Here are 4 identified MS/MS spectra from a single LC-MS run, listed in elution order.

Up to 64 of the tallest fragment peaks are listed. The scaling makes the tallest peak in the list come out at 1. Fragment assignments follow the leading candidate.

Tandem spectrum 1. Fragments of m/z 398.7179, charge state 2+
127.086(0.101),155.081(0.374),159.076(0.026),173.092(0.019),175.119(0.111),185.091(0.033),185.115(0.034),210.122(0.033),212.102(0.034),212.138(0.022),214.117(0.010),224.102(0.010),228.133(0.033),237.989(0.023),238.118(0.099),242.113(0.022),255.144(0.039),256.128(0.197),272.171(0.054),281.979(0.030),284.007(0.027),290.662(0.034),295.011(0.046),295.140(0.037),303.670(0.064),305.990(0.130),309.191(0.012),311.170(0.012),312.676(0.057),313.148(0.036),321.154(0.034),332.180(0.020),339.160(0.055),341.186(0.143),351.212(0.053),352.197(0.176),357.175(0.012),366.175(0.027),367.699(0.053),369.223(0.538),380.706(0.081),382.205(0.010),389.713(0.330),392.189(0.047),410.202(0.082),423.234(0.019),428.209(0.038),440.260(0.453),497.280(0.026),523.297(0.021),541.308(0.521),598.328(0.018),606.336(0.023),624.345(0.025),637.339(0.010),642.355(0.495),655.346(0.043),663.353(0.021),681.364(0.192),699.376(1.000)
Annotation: 175.12 [y1], 272.17 [y2], 369.22 [y3], 440.26 [y4], 541.31 [y5], 642.36 [y6], 699.38 [y7], 155.08 [b2], 256.13 [b3], 357.18 [b4], 428.21 [b5], 255.14 [y2-NH3], 351.21 [y3-H2O], 352.20 [y3-NH3], 423.23 [y4-NH3], 523.30 [y5-H2O], 624.35 [y6-H2O], 312.68 [y6-H2O(2+)], 681.36 [y7-H2O], 341.19 [y7-H2O(2+)], 238.12 [b3-H2O], 410.20 [b5-H2O], 127.09 [a2], 228.13 [a3], 389.71 [prec-H2O(2+)], 159.08 [int GT], 173.09 [int TA]
Match: PGTTAPPR
ID confidence: 99%
Next best: nothing close
From protein: Rabphilin-3A (RPH3A, Q9Y2J0) | Taxon: Homo sapiens

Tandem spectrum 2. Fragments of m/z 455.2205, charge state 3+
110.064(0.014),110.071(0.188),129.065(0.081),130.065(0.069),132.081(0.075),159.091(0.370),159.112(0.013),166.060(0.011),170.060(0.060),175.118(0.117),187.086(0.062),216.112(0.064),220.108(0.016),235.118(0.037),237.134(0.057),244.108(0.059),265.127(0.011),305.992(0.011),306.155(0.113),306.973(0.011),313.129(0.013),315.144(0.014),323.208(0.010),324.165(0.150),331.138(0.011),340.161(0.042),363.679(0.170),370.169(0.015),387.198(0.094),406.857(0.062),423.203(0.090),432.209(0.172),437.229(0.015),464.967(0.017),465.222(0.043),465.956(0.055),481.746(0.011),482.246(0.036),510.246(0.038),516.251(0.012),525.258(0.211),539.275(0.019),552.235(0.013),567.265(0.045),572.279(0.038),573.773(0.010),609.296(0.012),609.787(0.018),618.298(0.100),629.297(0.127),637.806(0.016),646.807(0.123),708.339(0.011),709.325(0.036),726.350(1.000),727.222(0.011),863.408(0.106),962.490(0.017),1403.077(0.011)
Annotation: 175.12 [y1], 387.20 [y3], 572.28 [y5], 629.30 [y6], 726.35 [y7], 363.68 [y7(2+)], 863.41 [y8], 432.21 [y8(2+)], 481.75 [y9(2+)], 525.26 [y10(2+)], 618.30 [y11(2+)], 646.81 [y12(2+)], 129.07 [b2], 315.14 [b3], 370.17 [y3-NH3], 708.34 [y7-H2O], 709.33 [y7-NH3], 423.20 [y8-H2O(2+)], 516.25 [y10-H2O(2+)], 609.30 [y11-H2O(2+)], 609.79 [y11-NH3(2+)], 637.81 [y12-H2O(2+)], 216.11 [int GW-CO], 235.12 [int HP], 237.13 [int VH], 244.11 [int GW], 306.16 [int SVH-H2O], 313.13 [int GWS-H2O], 324.17 [int SVH], 331.14 [int GWS], 340.16 [int PGGQ], 510.25 [int WSVH], 110.07 [imm. H], 159.09 [imm. W]
Match: AGWSVHPGGQPDR
ID confidence: 99%
Next best: nothing close
From protein: Rabphilin-3A (RPH3A, Q9Y2J0) | Taxon: Homo sapiens

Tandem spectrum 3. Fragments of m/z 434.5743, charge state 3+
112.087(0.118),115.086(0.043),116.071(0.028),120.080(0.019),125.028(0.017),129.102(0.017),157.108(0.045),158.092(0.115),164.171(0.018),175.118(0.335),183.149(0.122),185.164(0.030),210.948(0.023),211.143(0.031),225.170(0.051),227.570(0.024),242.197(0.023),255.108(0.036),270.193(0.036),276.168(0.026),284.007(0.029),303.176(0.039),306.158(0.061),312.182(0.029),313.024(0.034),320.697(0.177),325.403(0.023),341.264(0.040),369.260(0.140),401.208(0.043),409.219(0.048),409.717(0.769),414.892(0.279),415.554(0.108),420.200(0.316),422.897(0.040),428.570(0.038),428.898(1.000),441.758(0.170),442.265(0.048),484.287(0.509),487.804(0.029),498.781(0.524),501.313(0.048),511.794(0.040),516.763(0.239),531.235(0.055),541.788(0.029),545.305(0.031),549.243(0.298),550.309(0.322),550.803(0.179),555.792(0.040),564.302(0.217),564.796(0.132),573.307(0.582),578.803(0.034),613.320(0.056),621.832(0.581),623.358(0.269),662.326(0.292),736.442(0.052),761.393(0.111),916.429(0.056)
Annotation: 175.12 [y1], 306.16 [y2], 420.20 [y3], 549.24 [y4], 662.33 [y5], 409.72 [y6(2+)], 516.76 [y8(2+)], 573.31 [y9(2+)], 270.19 [b2], 369.26 [b3], 484.29 [b4], 320.70 [b5(2+)], 441.76 [b7(2+)], 498.78 [b8(2+)], 564.30 [b9(2+)], 157.11 [y1-H2O], 158.09 [y1-NH3], 531.24 [y4-H2O], 401.21 [y6-NH3(2+)], 916.43 [y7-NH3], 564.80 [y9-NH3(2+)], 623.36 [b5-NH3], 312.18 [b5-NH3(2+)], 736.44 [b6-NH3], 555.79 [b9-NH3(2+)], 242.20 [a2], 341.26 [a3], 428.57 [prec-H2O(3+)], 428.90 [prec-NH3(3+)], 112.09 [imm. R-NH3]
Match: RLVDRLENMR
ID confidence: 99%
Next best: nothing close
From protein: Rabphilin-3A (RPH3A, Q9Y2J0) | Taxon: Homo sapiens

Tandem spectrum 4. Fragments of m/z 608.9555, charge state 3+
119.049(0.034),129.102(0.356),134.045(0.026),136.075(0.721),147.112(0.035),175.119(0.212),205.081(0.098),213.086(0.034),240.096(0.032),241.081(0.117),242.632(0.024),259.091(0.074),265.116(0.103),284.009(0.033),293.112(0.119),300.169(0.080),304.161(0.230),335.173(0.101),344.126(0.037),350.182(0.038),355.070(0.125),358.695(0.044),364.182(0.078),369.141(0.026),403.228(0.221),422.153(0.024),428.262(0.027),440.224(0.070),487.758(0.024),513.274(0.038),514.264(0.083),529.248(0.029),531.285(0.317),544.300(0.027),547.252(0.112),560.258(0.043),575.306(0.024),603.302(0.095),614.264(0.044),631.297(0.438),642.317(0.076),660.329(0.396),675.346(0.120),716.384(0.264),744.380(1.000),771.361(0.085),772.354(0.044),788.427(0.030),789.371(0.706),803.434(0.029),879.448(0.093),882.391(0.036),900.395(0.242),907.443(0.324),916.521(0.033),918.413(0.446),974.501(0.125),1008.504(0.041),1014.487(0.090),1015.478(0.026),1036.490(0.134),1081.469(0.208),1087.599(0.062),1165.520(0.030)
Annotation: 175.12 [y1], 304.16 [y2], 403.23 [y3], 531.29 [y4], 660.33 [y5], 789.37 [y6], 918.41 [y7], 1081.47 [y8], 560.26 [b6], 631.30 [b7], 744.38 [b8], 907.44 [b9], 1036.49 [b10], 1165.52 [b11], 513.27 [y4-H2O], 514.26 [y4-NH3], 642.32 [y5-H2O], 771.36 [y6-H2O], 900.40 [y7-H2O], 614.26 [b7-NH3], 364.18 [b8-NH3(2+)], 603.30 [a7], 716.38 [a8], 879.45 [a9], 241.08 [int EE-H2O], 259.09 [int EE], 265.12 [int YE-CO], 293.11 [int YE], 422.15 [int YEE], 136.08 [imm. Y]
Match: GSARGMALYEEEQVER
ID confidence: 99%
Next best: nothing close
From protein: Rabphilin-3A (RPH3A, Q9Y2J0) | Taxon: Homo sapiens
Apparently also in the isolation window: KLWLKPDMGK [z=2] - 147.11 [y1], 335.17 [y3], 428.26 [b3], 547.25 [y5], 675.35 [y6], 788.43 [y7], 1087.60 [y9]

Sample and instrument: Species sampled: Homo sapiens. For these spectra the fragmentation method was HCD.